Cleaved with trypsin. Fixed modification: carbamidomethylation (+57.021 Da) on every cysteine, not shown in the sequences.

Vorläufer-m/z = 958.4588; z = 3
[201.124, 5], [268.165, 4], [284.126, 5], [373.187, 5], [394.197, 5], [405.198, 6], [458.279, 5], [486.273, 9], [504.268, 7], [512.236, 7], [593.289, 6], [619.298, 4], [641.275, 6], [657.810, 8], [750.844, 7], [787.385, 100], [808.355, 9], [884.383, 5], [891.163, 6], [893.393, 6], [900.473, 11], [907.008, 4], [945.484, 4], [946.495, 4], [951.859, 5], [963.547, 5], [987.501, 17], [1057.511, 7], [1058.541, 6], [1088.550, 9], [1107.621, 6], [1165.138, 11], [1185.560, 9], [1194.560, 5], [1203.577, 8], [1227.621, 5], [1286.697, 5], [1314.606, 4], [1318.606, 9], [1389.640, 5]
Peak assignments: 201.124 int. SI | 268.165 b(3) | 284.126 int. PAD | 373.187 int. PAFG | 394.197 y(7)^2 | 405.198 y(3) | 458.279 a(5) | 486.273 b(5) | 504.268 y(4) | 512.236 int. PADVE | 593.289 y(11)-H2O^2 | 619.298 y(5) | 641.275 int. PADVEE | 750.844 y(14)-H2O^2 | 787.385 y(7) | 900.473 y(8) | 987.501 y(9) | 1088.550 y(10) | 1185.560 b(23)^2 | 1194.560 y(22)^2 | 1203.577 y(11) | 1227.621 b(12) | 1318.606 y(12) | 1389.640 y(13)
Best candidate: GLPAFGIYGHDVQEADDTSIPADVEEK (prob. 0.99)
Mass error: +5.0 ppm
Share of listed intensity explained: 73%
Observed mass: 2872.355 Da